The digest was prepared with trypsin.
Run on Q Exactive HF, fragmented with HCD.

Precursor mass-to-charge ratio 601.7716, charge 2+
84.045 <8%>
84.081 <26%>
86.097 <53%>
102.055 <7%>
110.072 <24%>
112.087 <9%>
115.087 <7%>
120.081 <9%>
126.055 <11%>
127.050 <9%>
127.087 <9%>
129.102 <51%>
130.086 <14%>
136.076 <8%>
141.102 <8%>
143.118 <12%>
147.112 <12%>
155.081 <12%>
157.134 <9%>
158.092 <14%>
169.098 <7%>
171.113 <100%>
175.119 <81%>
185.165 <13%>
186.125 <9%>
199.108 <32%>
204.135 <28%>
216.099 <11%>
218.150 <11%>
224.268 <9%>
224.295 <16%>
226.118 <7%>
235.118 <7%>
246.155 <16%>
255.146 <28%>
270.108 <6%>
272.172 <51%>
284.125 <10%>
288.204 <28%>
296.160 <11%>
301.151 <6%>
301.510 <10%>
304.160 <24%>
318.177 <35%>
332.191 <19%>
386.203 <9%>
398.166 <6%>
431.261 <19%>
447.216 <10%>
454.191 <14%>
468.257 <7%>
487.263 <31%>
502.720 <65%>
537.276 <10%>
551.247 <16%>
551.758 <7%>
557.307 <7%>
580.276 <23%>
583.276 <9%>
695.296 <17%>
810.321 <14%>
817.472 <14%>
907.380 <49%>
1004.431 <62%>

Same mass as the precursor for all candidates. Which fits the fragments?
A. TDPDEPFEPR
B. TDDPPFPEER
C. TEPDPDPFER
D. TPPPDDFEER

Best fit: D
b and y ions matched: 3 for A, 3 for B, 3 for C and 12 for D.

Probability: 0.99
Assignments: 171.113 is a2, 175.119 is y1, 502.720 is y8++, 1004.431 is y8, 907.380 is y7, 199.108 is b2, 304.160 is y2, 580.276 is y4, 695.296 is y5, 551.247 is y9++, 158.092 is y1-NH3, 810.321 is y6, 454.191 is y7++, 296.160 is b3, 112.087 is imm R-NH3, 120.081 is imm F, 84.045 is imm E-H2O, 102.055 is imm E